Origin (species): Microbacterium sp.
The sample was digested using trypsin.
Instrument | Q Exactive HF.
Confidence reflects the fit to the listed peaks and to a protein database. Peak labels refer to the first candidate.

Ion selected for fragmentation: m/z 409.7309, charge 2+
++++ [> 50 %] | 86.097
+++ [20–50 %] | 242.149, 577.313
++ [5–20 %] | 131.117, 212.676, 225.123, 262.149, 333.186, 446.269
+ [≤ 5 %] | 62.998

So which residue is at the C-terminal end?
The residue is arginine (R).

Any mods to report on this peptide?
No.

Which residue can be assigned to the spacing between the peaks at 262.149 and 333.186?
Spacing 71.037 -> alanine (A), residue mass 71.037.

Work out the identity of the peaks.
L/I immonium 86.097
b2-NH3 225.123
b2 242.149
y2 262.149
y3 333.186
y4 446.269
y5 577.313

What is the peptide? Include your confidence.
IQMLASR
Confidence in the match: almost certain, 99%
Not ruled out: -

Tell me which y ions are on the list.
y2, y3, y4 and y5.

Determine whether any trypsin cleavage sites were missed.
No, none.

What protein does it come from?
Ribosome hibernation promoting factor (raiA, A0AAD3X458, Microbacterium maritypicum), residues 27 to 33; it is shared, with other genes numbering 1.

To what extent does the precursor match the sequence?
Computed m/z 409.7313, giving -0.9 ppm error.